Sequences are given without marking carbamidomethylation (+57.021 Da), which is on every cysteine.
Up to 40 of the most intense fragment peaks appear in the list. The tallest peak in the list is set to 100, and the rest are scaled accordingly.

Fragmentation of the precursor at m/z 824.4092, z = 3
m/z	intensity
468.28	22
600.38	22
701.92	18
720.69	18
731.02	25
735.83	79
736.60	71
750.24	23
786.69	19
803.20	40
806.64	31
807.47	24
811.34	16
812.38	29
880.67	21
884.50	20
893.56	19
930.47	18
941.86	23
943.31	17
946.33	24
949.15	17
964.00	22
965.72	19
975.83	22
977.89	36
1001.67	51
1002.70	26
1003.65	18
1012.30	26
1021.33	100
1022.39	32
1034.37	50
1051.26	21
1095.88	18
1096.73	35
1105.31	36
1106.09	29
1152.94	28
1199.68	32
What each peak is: 1021.33 y19++, 735.83 y14++, 1001.67 b9, 1034.37 b20++, 977.89 b19++, 1199.68 y11, 1002.70 b9 iso1, 600.38 y11++, 884.50 b8-H2O, 930.47 y8
Putative peptide: SVMLPVDCVPSSPGDLADLLEEK
How sure: 0.60
Runners-up: something unlisted (0.40)

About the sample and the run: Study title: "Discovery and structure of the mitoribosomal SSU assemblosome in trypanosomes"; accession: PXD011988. Organism: Trypanosoma brucei brucei TREU927. The sample: strain: TREU927; material: affinity-purified mitoribosomal small subunit assembly intermediate. Peptides were produced with trypsin as the protease. Acquisition instrument: LTQ Orbitrap Elite. Fragment masses are of low resolution, good to about 0.5 m/z.